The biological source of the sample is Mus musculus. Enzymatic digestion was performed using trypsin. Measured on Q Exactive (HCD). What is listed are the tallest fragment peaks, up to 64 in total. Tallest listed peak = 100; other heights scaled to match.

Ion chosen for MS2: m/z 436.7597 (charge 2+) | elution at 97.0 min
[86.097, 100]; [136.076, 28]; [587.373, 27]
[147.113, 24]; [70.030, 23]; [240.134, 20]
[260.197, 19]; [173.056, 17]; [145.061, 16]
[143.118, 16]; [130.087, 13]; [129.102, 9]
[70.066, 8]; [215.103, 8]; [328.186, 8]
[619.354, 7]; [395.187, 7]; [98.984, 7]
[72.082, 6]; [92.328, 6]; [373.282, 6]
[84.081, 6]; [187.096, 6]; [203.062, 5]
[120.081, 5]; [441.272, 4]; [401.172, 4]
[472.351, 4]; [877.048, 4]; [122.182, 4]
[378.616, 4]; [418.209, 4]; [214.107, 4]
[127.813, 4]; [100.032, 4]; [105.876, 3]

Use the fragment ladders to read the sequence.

Precursor m/z = 436.7597, charge = 2+, neutral mass = 871.505 Da.

We read the y series from the C-terminus, starting from water plus a proton (19.018):
y1 147.113: +128.095 = K
y2 260.197: +113.084 = L/I
y3 373.282: +113.085 = L/I
y4 472.351: +99.069 = V
y5 587.373: +115.022 = D
Subtract the last y ion from the whole peptide (MH+): 285.14 = possibly E + R, or V + W (order not shown)

Reading the b ions from the N-terminus, with a proton (1.007) as the start:
b2 215.103: +214.096 = possibly D + V (order not shown)
b 401.172: +186.069 = possibly W, or A + D, or E + G (order not shown)

The complement of y 587.373 lies 71.04 from b 215.103: A

Result: (214.096 Da)ADVLLK, incomplete where a mass is shown. L = Leu or Ile.

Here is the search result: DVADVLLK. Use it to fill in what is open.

DV accounts for the 214.096 gap (calc. 214.095).
Whole peptide: calculated 871.501 Da, measured 871.505.

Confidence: very high
Peak identities: imm(L/I) (86.097), y5+ (587.373), y1+ (147.113), y2+ (260.197), y1-NH3+ (130.087), y1-H2O+ (129.102), b2+ (215.103), internal DVL (328.186), imm(V) (72.082), y3+ (373.282), imm(K-NH3) (84.081), internal DVLL (441.272), b4+ (401.172), y4+ (472.351)